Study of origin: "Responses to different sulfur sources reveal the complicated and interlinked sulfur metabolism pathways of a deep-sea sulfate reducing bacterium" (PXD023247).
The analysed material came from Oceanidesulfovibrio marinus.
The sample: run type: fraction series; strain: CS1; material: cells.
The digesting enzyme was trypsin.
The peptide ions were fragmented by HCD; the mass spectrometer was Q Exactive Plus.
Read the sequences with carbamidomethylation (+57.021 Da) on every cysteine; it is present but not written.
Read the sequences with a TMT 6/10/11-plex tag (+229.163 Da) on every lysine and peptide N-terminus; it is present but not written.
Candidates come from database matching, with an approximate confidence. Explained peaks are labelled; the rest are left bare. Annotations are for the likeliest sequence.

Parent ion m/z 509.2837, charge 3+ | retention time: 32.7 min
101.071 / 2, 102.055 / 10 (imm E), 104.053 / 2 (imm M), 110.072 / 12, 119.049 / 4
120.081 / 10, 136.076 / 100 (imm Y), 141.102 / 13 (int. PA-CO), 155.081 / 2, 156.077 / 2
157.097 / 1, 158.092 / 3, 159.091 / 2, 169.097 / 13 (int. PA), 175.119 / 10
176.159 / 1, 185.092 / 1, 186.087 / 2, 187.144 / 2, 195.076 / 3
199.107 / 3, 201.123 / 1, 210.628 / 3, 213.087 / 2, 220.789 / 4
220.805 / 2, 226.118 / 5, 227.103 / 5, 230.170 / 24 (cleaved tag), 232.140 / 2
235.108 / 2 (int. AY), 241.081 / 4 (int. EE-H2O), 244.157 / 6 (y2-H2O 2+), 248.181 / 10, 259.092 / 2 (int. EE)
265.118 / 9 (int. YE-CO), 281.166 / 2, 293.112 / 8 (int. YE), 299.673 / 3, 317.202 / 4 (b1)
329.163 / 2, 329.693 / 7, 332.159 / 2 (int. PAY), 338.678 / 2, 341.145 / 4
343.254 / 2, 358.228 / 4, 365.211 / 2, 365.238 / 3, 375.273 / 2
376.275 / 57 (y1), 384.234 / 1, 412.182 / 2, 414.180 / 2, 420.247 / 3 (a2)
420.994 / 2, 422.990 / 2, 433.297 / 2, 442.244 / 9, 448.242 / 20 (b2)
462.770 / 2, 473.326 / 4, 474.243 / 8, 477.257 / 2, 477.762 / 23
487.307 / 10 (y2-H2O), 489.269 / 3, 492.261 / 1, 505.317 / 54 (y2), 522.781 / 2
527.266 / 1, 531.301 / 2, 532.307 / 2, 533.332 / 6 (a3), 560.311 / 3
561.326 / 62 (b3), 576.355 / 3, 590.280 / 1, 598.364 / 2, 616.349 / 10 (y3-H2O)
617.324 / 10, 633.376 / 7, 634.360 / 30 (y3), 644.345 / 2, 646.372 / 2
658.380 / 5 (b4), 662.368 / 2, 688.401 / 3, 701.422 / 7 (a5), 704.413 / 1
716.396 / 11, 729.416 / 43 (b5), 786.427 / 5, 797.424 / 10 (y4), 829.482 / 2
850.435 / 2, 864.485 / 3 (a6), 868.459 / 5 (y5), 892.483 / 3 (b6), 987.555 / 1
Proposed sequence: SMLPAYEEK
How sure: secure
Other candidates: -
Molecular formula: C63[13C]8H114N12[15N]2O20S
Calculated monoisotopic mass: 1524.8264 Da
Explained intensity: 68%
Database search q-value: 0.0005
Precursor neutral mass: 1524.829 Da
Order not shown by the fragments: none